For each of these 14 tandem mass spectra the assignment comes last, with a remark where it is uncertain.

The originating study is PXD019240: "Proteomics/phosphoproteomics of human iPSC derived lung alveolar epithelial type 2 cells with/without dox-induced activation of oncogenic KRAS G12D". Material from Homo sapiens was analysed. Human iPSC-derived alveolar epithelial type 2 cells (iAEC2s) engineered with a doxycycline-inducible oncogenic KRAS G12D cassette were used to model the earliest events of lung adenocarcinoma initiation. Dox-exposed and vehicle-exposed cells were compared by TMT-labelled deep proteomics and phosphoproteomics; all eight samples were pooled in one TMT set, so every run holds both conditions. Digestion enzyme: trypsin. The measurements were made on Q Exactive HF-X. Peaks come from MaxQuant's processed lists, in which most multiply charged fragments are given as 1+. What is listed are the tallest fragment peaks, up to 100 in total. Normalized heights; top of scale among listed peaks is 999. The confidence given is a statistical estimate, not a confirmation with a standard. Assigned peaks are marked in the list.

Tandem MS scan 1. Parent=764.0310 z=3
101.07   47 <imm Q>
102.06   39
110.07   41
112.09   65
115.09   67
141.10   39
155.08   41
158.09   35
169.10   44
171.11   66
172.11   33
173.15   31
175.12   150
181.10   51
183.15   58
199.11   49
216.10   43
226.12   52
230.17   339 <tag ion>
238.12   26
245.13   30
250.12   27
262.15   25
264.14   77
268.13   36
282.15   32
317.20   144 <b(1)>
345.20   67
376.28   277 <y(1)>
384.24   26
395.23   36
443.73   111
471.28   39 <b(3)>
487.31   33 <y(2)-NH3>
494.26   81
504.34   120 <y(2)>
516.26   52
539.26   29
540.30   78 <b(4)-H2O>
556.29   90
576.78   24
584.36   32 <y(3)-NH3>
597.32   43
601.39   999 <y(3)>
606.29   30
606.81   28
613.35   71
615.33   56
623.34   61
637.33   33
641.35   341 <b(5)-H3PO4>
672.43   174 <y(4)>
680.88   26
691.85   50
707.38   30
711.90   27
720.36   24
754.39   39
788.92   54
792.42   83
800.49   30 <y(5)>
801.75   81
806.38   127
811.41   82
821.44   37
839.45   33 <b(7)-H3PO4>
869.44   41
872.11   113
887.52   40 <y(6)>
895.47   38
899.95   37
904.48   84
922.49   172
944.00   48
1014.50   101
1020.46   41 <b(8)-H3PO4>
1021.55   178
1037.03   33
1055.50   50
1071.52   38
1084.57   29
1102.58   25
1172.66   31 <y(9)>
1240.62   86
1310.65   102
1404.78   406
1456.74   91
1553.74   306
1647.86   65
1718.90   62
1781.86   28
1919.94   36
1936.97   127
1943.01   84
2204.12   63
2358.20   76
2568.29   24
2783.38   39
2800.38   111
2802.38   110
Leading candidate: [+229.1629]-SPGST[+79.9663]PTT[+79.9663]PTSSQAPQK[+229.1629]
Match confidence: possible
Other candidates: [+229.1629]-SPGS[+79.9663]TPTT[+79.9663]PTSSQAPQK[+229.1629], unlikely

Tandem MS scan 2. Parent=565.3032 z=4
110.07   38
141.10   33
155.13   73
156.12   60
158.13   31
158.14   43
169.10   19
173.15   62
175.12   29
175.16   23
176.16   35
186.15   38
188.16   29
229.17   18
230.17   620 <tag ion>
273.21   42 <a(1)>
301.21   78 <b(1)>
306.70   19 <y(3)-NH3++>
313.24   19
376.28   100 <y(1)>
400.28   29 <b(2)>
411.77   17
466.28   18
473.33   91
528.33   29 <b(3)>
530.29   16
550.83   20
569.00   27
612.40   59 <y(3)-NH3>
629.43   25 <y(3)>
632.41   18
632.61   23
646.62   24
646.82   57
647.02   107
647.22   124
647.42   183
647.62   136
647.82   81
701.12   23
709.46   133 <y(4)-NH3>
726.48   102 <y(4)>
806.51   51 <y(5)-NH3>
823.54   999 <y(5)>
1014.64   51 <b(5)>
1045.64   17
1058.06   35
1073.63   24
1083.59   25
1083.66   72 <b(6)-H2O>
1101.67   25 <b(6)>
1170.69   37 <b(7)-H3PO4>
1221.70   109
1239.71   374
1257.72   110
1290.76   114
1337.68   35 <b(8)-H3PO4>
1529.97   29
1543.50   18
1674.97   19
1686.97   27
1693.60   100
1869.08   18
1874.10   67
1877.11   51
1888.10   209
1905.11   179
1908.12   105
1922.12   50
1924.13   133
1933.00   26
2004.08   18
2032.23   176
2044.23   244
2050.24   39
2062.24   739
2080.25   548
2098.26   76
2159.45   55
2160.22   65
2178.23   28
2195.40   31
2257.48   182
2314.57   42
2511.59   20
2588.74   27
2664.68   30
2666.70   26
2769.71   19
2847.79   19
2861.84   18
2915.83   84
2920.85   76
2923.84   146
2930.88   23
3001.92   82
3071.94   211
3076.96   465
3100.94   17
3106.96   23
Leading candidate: [+229.1629]-AVQEK[+229.1629]SS[+79.9663]S[+79.9663]PPPRK[+229.1629]
Match confidence: probable
Other candidates: none

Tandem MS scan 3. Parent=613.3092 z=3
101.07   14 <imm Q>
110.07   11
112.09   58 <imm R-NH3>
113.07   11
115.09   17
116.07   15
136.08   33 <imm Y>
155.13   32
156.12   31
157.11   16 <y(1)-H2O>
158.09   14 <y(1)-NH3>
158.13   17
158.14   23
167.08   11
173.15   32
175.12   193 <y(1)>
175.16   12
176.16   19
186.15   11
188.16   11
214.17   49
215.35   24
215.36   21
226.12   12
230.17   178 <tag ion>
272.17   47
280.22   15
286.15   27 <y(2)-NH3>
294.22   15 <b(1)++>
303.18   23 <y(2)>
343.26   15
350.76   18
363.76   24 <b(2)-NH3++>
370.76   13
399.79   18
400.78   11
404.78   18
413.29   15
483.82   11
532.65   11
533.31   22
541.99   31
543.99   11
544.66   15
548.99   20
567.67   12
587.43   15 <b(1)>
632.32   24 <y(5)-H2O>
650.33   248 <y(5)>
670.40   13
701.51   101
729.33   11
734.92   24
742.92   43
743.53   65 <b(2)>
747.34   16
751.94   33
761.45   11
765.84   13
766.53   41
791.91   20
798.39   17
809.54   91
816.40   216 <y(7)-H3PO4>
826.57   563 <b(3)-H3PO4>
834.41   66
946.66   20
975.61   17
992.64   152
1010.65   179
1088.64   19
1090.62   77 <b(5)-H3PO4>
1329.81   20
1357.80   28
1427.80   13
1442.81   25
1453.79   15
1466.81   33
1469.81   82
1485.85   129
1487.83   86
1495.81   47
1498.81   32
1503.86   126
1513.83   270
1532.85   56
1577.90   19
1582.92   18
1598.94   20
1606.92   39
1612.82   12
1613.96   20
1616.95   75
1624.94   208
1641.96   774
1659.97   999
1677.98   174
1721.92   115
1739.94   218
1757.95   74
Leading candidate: [+229.1629]-K[+229.1629]RT[+79.9663]PS[+79.9663]PSYQR
Match confidence: confident
Other candidates: none

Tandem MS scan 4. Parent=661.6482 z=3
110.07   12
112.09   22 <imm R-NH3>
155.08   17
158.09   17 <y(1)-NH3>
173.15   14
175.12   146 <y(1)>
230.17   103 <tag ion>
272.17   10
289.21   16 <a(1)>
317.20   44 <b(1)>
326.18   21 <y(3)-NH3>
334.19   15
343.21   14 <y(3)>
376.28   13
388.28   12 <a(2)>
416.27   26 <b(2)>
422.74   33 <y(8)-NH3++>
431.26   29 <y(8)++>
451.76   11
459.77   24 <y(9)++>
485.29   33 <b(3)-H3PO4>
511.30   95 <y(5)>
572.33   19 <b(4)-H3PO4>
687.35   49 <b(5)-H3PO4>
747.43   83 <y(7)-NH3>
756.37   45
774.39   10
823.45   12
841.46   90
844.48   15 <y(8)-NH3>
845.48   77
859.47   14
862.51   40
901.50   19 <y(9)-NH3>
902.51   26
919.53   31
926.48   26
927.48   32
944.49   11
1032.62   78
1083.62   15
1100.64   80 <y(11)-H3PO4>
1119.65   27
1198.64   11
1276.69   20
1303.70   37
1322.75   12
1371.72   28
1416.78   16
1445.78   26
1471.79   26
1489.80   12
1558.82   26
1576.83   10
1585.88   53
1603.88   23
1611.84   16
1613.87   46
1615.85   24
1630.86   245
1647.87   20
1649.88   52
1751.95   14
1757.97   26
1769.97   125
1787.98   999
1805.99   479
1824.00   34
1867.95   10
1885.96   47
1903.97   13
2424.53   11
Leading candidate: [+229.1629]-SVS[+79.9663]SDS[+79.9663]LGPPRPAPAR
Match confidence: likely
Other candidates: [+229.1629]-SVSS[+79.9663]DS[+79.9663]LGPPRPAPAR, unlikely

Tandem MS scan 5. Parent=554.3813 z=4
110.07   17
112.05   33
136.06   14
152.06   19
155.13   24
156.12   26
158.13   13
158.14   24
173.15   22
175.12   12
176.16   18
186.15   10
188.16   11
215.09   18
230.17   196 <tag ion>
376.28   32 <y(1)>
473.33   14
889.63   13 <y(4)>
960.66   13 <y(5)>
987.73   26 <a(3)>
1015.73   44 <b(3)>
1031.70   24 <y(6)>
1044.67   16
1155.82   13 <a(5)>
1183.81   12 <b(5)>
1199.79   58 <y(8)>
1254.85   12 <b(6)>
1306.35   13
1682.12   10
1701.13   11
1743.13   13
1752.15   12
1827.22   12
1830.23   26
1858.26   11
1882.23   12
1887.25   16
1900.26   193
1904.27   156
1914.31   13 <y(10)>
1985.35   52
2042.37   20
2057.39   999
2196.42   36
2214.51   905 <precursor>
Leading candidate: [+229.1629]-AK[+229.1629]K[+229.1629]PAAAGVK[+229.1629]K[+229.1629]
Match confidence: probable
Other candidates: none

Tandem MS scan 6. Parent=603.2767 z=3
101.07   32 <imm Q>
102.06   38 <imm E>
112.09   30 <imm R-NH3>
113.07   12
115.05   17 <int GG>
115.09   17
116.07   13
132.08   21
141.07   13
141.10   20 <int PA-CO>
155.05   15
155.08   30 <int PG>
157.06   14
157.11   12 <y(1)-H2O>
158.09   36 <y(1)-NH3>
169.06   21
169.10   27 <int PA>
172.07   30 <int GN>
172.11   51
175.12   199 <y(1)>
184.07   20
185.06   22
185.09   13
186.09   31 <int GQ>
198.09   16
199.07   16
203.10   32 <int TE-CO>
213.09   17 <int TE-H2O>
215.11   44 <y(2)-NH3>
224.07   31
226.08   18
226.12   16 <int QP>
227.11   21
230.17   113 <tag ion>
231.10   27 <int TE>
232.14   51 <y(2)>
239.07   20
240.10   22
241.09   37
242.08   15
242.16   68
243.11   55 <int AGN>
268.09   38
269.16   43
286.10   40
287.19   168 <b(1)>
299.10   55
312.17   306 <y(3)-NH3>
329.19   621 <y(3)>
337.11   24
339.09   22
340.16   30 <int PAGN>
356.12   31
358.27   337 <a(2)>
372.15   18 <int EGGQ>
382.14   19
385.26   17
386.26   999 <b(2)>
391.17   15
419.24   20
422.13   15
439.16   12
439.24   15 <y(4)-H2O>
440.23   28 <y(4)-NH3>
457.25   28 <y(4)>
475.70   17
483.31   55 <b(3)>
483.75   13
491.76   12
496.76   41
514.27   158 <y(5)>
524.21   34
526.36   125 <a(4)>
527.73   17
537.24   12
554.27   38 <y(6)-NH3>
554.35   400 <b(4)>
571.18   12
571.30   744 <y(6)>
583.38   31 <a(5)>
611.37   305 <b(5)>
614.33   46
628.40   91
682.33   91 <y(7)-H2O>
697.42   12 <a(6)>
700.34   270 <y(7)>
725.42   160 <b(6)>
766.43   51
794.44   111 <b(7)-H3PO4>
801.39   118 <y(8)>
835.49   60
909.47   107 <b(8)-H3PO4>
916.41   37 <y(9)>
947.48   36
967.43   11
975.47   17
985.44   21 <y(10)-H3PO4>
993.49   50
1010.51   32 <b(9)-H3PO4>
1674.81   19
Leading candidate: [+229.1629]-GVPAGNS[+79.9663]DTEGGQPGR
Match confidence: confident
Other candidates: none

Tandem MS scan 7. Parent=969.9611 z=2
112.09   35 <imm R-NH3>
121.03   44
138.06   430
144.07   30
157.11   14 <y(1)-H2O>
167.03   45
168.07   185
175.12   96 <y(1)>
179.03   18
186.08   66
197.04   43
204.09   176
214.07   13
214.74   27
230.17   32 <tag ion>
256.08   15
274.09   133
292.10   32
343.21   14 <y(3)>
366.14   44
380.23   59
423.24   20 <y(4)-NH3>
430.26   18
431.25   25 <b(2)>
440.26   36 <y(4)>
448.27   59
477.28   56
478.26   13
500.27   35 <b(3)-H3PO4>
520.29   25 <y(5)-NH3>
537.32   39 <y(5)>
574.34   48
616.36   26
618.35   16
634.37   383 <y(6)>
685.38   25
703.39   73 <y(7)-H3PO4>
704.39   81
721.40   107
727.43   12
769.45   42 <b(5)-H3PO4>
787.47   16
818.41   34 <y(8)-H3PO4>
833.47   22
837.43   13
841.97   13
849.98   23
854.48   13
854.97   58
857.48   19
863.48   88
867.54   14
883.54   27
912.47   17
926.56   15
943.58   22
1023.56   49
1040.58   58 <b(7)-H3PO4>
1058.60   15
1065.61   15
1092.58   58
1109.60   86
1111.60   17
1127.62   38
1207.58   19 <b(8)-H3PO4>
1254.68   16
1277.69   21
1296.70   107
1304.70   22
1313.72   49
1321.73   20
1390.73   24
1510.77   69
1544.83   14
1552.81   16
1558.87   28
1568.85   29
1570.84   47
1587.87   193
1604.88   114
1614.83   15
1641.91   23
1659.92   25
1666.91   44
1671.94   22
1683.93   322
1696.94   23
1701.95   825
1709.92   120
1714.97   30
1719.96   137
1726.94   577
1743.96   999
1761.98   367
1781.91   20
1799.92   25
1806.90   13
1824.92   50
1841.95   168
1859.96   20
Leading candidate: [+229.1629]-SNS[+79.9663]LRRDS[+79.9663]PPPPAR
Match confidence: likely
Other candidates: [+229.1629]-S[+79.9663]NSLRRDS[+79.9663]PPPPAR, unlikely

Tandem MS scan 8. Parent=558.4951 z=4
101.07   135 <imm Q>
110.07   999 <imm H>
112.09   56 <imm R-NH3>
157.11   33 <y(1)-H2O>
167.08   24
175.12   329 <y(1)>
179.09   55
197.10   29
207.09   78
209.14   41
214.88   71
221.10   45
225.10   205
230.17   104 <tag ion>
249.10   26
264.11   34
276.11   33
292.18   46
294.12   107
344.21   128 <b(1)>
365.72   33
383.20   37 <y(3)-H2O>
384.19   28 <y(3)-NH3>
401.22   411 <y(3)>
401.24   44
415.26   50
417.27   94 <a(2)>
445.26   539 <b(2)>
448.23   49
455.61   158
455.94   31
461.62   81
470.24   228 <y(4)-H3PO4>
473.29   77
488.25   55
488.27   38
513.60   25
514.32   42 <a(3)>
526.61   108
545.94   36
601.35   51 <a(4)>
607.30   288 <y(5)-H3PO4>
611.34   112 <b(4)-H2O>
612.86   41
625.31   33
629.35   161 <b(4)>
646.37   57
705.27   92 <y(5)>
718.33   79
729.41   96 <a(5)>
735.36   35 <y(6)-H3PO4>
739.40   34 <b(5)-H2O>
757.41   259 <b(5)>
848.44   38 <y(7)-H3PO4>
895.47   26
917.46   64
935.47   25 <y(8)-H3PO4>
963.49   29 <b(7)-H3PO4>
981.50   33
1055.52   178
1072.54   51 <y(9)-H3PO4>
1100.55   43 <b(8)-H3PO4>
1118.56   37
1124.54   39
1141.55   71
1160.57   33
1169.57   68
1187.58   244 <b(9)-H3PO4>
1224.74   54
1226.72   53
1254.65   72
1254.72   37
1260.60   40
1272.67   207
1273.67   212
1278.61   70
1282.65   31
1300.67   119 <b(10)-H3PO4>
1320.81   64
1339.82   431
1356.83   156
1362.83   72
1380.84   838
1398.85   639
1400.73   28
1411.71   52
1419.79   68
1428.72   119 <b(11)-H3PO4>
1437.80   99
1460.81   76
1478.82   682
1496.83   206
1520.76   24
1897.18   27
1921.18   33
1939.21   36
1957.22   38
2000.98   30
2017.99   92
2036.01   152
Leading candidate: [+229.1629]-NTPSQHS[+79.9663]HSIQHS[+79.9663]PER
Match confidence: likely
Other candidates: [+229.1629]-NTPSQHSHS[+79.9663]IQHS[+79.9663]PER, unlikely

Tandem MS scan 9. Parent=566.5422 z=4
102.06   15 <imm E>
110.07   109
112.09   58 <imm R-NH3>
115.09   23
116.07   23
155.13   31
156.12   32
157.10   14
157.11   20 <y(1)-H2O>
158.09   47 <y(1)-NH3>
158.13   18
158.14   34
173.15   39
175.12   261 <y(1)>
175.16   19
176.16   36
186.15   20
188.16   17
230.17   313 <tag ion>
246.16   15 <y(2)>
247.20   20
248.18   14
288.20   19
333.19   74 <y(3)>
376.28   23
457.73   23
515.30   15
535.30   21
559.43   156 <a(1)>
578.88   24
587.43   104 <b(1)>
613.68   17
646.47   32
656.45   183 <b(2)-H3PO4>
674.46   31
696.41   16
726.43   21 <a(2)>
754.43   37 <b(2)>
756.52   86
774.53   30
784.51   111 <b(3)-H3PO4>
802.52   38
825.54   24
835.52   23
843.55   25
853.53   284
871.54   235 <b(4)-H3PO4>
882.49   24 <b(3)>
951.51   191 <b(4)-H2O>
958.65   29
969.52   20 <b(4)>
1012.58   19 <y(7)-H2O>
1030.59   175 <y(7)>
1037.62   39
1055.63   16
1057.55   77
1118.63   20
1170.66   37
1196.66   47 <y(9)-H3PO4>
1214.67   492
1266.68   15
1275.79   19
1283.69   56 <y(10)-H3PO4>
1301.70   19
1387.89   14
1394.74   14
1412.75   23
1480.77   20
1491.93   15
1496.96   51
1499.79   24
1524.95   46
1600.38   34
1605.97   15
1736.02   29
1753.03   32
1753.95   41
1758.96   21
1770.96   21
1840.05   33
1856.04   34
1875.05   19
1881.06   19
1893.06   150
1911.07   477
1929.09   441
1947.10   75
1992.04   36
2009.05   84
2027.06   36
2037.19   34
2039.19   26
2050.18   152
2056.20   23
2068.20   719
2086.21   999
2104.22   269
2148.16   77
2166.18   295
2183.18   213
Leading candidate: [+229.1629]-K[+229.1629]S[+79.9663]QSPS[+79.9663]PK[+229.1629]NESAR
Match confidence: likely
Other candidates: [+229.1629]-K[+229.1629]S[+79.9663]QS[+79.9663]PSPK[+229.1629]NESAR, unlikely; [+229.1629]-K[+229.1629]SQS[+79.9663]PS[+79.9663]PK[+229.1629]NESAR, unlikely

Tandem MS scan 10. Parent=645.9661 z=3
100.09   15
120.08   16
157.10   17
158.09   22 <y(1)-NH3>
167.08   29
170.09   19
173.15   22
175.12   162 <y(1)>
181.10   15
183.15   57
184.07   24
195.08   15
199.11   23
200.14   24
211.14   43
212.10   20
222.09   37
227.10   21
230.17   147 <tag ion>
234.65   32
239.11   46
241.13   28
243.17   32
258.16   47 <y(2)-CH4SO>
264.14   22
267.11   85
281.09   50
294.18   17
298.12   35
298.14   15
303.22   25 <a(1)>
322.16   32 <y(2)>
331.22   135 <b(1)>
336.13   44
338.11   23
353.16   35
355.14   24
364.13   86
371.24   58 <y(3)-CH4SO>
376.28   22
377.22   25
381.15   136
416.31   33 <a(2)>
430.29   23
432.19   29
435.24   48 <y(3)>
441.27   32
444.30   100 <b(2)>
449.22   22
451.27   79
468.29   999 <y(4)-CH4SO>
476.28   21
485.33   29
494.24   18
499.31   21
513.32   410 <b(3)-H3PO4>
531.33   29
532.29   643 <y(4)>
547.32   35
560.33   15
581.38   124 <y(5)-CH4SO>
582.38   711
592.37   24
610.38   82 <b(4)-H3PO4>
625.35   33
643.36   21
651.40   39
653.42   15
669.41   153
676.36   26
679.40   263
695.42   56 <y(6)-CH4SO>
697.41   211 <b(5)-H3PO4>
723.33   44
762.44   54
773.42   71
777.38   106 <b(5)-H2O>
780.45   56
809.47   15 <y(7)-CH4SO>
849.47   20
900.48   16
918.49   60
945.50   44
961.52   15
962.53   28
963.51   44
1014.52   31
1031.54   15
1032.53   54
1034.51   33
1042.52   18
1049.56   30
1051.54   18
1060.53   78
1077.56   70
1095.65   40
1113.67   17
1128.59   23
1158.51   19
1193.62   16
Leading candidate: [+229.1629]-TIS[+79.9663]PSTS[+79.9663]NNIPLM[+15.9949]R
Match confidence: possible
Other candidates: [+229.1629]-TIS[+79.9663]PST[+79.9663]SNNIPLM[+15.9949]R, unlikely; [+229.1629]-TISPS[+79.9663]TS[+79.9663]NNIPLM[+15.9949]R, unlikely; [+229.1629]-TIS[+79.9663]PS[+79.9663]TSNNIPLM[+15.9949]R, unlikely

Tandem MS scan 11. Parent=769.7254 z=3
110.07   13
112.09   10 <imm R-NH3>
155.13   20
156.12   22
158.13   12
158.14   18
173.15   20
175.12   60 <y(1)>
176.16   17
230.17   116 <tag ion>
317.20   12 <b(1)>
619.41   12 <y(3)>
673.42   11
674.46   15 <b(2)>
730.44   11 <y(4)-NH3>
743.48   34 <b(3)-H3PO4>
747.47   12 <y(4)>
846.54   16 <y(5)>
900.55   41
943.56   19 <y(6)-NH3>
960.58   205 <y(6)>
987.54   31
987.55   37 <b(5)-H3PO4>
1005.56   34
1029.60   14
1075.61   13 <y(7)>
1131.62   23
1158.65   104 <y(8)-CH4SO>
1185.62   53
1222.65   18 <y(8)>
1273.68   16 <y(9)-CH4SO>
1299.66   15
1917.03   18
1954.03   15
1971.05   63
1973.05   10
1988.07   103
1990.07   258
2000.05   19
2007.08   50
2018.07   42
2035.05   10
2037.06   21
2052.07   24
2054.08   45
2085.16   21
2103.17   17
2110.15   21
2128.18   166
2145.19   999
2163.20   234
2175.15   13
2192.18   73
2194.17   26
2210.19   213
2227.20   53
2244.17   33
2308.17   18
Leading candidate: [+229.1629]-SK[+229.1629]S[+79.9663]EDM[+15.9949]DNVQSK[+229.1629]R
Match confidence: probable
Other candidates: none

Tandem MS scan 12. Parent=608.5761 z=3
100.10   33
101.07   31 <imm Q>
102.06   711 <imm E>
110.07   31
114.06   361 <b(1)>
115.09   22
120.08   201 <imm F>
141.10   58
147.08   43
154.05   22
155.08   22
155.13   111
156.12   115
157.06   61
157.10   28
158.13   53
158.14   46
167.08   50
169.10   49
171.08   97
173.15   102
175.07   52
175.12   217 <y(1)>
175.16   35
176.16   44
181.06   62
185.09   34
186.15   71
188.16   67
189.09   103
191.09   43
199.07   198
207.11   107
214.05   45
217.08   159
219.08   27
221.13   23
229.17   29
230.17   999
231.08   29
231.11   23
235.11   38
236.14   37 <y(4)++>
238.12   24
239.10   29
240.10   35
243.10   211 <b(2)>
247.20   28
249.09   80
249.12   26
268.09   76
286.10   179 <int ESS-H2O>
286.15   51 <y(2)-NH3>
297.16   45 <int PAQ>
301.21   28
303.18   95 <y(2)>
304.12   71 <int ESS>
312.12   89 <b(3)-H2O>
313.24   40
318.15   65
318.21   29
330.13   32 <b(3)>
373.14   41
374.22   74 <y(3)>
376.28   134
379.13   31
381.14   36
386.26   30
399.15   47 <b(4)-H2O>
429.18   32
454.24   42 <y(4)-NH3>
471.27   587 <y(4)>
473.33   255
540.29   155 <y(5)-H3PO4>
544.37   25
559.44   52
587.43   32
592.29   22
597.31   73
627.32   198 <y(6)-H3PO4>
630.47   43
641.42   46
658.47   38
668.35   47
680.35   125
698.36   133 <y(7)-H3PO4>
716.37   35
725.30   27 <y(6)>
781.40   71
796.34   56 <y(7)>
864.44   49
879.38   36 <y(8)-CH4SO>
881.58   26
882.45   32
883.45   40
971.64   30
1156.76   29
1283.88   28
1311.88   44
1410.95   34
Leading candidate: [+42.0106]-AESSESFTM[+15.9949]ASS[+79.9663]PAQR
Match confidence: probable
Other candidates: none

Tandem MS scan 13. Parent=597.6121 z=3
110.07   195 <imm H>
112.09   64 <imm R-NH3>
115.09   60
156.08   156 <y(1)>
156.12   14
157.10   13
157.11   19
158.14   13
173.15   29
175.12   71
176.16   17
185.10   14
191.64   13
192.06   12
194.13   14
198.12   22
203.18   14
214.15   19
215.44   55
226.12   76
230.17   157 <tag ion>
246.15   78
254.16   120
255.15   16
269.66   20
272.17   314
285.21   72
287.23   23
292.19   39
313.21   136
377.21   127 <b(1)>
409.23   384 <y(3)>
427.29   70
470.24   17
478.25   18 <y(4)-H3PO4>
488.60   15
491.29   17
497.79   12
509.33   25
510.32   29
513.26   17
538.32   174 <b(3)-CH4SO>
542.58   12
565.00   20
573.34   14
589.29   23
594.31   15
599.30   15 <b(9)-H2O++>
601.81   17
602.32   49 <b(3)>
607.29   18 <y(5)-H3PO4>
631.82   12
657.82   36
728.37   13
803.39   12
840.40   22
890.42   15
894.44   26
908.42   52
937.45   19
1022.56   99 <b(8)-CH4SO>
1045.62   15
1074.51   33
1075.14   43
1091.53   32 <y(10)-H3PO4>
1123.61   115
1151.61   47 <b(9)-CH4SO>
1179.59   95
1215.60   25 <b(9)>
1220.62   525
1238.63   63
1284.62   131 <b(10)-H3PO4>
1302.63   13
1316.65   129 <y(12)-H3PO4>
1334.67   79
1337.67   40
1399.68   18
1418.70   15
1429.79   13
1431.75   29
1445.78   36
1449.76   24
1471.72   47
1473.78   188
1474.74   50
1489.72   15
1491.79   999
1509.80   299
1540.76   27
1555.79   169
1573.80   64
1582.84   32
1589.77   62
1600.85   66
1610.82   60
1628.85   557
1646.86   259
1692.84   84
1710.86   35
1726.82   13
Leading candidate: [+229.1629]-M[+15.9949]PQPSSGRES[+79.9663]PRH
Match confidence: confident
Other candidates: none

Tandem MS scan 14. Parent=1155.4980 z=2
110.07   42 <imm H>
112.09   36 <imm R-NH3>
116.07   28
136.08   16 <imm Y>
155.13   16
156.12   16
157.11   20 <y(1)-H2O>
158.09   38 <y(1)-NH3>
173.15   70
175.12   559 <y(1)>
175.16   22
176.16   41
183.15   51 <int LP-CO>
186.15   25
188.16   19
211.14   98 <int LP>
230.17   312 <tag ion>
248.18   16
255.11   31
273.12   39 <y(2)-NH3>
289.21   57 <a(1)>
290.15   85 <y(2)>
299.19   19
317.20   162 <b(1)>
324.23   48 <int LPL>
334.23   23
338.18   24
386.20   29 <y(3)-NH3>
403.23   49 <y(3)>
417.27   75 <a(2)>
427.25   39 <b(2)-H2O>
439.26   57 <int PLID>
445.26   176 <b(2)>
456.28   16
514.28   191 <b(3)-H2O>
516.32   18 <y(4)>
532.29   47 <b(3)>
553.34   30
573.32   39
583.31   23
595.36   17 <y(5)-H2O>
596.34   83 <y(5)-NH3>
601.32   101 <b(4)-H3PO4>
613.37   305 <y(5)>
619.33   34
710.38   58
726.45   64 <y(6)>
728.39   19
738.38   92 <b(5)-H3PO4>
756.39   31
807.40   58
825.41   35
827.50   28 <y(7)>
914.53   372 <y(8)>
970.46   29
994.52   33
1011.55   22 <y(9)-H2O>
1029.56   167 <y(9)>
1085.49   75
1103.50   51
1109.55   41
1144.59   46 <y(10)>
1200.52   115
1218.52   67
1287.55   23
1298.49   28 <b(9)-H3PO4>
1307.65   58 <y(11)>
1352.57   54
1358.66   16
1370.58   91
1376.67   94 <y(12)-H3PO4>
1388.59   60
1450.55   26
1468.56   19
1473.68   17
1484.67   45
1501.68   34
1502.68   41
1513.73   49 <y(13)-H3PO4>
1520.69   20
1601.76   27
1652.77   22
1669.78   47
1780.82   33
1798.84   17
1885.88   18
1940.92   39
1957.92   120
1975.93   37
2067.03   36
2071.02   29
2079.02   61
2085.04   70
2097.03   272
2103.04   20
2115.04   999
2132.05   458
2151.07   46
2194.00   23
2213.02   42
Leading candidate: [+229.1629]-SQSS[+79.9663]HS[+79.9663]YDDSTLPLIDR
Match confidence: likely
Other candidates: [+229.1629]-SQSSHS[+79.9663]Y[+79.9663]DDSTLPLIDR, unlikely; [+229.1629]-SQS[+79.9663]SHS[+79.9663]YDDSTLPLIDR, unlikely